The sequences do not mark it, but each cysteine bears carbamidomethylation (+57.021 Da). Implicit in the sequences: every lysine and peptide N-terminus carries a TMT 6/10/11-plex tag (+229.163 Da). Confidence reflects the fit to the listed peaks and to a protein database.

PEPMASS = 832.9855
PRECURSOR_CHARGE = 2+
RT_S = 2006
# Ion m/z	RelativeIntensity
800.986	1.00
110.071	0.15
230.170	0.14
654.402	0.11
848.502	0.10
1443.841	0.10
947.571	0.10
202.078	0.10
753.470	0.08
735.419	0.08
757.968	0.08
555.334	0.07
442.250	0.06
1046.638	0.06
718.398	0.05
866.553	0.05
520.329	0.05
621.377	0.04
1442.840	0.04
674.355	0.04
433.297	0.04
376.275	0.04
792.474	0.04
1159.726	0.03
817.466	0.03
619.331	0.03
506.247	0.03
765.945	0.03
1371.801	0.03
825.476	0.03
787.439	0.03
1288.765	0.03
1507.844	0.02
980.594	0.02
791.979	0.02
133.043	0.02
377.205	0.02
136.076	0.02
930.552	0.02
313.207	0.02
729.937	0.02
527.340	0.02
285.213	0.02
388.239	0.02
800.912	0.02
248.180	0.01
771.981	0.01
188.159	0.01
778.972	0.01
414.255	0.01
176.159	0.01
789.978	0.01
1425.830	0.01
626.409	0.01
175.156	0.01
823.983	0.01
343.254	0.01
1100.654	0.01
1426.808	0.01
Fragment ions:
| m/z | ion |
|---|---|
| 230.17 | intact tag |
| 376.28 | y1 |
| 377.21 | b1 |
| 433.30 | y2 |
| 442.25 | b2-CH4SO |
| 506.25 | b2 |
| 520.33 | y3 |
| 555.33 | b3-CH4SO |
| 619.33 | b3 |
| 621.38 | y4 |
| 654.40 | b4-CH4SO |
| 718.40 | b4 |
| 735.42 | y5 |
| 753.47 | b5-CH4SO |
| 800.99 | precursor-CH4SO²⁺ |
| 817.47 | b5 |
| 823.98 | precursor-H2O²⁺ |
| 848.50 | y6 |
| 866.55 | b6-CH4SO |
| 930.55 | b6 |
| 947.57 | y7 |
| 980.59 | b7-CH4SO |
| 1046.64 | y8 |
| 1159.73 | y9 |
| 1288.77 | y10 |
Interpretation: M[Oxidation]ELVVLNTSGK 0.99
Modified residues: oxidation on M1 | Theoretical neutral mass: 1663.9584 Da | Bond coverage: 10 of 10 | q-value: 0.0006 | Order taken from the database: none

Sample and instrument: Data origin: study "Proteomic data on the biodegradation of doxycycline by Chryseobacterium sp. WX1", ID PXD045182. Sampled organism(s): Chryseobacterium sp. P567. Experimental condition: strain: WX1; material: cells; time: 24 h; medium: doxycycline degradation medium. The digesting enzyme was trypsin. Fragmentation: HCD; instrument: Orbitrap Exploris 480.